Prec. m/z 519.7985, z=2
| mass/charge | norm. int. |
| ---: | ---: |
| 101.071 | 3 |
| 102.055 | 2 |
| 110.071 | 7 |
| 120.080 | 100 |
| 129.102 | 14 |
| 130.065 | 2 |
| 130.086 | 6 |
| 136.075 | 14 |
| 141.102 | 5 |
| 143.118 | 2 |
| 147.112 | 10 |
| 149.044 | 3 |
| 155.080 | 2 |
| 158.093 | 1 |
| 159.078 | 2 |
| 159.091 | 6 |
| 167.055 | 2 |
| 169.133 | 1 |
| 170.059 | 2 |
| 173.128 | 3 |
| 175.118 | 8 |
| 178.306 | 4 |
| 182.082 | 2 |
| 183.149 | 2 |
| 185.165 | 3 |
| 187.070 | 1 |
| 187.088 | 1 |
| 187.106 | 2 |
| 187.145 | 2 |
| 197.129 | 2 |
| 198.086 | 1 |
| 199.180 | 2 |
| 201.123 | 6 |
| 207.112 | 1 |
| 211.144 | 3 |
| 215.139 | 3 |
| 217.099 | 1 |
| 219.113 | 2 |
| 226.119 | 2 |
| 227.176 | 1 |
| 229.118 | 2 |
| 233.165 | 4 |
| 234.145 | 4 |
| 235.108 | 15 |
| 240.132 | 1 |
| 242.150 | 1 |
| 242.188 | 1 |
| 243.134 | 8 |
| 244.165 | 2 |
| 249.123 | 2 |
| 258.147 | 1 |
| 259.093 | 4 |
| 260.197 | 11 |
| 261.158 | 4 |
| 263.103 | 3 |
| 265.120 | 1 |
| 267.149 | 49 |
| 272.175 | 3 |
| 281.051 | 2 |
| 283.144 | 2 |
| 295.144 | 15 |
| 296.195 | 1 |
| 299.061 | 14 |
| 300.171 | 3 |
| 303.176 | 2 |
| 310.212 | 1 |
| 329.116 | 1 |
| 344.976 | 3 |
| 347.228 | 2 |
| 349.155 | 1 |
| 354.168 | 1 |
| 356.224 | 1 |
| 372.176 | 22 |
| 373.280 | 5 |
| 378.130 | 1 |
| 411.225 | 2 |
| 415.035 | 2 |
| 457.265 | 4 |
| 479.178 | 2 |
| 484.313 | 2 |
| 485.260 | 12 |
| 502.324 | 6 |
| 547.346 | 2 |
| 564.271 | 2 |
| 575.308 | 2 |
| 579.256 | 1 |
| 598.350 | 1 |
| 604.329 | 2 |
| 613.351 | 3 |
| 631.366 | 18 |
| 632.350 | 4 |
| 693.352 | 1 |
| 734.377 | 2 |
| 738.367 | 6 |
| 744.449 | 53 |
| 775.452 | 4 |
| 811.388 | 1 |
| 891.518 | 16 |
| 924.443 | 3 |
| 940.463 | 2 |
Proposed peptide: FFIEEIIK (prob. 50%); or FFIEELLK (prob. 50%)
Leucine and isoleucine cannot be told apart here.
Neutral mass: 1037.582 Da
Identified fragments (first sequence):
  102.055 imm E
  120.080 imm F
  129.102 y1-H2O+
  130.086 y1-NH3+
  147.112 y1+
  199.180 internal II-CO
  215.139 internal IE-CO
  227.176 internal II
  233.165 internal FI-CO
  242.188 y2-H2O+
  243.134 internal IE
  259.093 internal EE
  260.197 y2+
  261.158 internal FI
  267.149 a2+
  295.144 b2+
  354.168 internal IEE-H2O
  372.176 internal IEE
  373.280 y3+
  484.313 y4-H2O+
  485.260 internal IEEI
  502.324 y4+
  613.351 y5-H2O+
  631.366 y5+
  744.449 y6+
  891.518 y7+

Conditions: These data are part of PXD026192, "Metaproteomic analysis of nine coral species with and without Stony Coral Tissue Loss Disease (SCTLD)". Experimental condition: organism: Meandrina meandrites; material: coral nubbin (tissue with skeleton). The protein sample was treated with trypsin for digestion. What were the spectra measured on? Orbitrap Fusion Lumos.